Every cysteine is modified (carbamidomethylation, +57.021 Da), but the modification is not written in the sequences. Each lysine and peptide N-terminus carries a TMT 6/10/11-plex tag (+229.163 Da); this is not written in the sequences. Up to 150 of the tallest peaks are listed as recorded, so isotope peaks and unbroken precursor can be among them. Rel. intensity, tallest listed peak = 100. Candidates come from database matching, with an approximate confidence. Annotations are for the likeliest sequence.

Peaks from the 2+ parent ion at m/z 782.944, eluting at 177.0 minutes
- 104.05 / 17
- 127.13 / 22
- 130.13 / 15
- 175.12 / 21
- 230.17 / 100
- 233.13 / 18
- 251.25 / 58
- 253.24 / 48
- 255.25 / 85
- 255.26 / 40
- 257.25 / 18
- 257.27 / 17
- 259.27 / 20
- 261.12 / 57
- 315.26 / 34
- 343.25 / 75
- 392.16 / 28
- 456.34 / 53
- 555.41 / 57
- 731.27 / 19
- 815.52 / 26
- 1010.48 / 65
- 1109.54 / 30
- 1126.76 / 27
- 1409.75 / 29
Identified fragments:
* 175.12 = y1 +R
* 1010.48 = y8
* 1109.54 = y9 +V
* 343.25 = b1 +L
* 456.34 = b2 +L
* 555.41 = b3 +V
* 815.52 = b5 +PY
* 315.26 = a1
* 233.13 = int PY-CO
* 261.12 = int PY
* 392.16 = int PYM
* 104.05 = imm(M)
* 230.17 = intact tag
* 127.13 = reporter ion
* 130.13 = reporter ion
Best match: LLVPYMMEALR
Match probability: 99%
Mods: only the fixed ones
Molecular formula: C69[13C]4H122N15[15N]O17S2
Bonds covered: 5 of 10
Taxon: Cyprinodon variegatus
Neutral mass: 1563.873 Da

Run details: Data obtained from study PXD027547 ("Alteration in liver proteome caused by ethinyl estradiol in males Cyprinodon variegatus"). Sample: Cyprinodon variegatus. Sample details: run type: fraction series; material: liver; sex: male; TMT mix: 5 ethinyl estradiol 100 ng/L pools and 5 solvent control (DMSO) pools; time: 7 days exposure. Peptides were produced with trypsin as the protease. The measurements were made on LTQ Orbitrap Elite.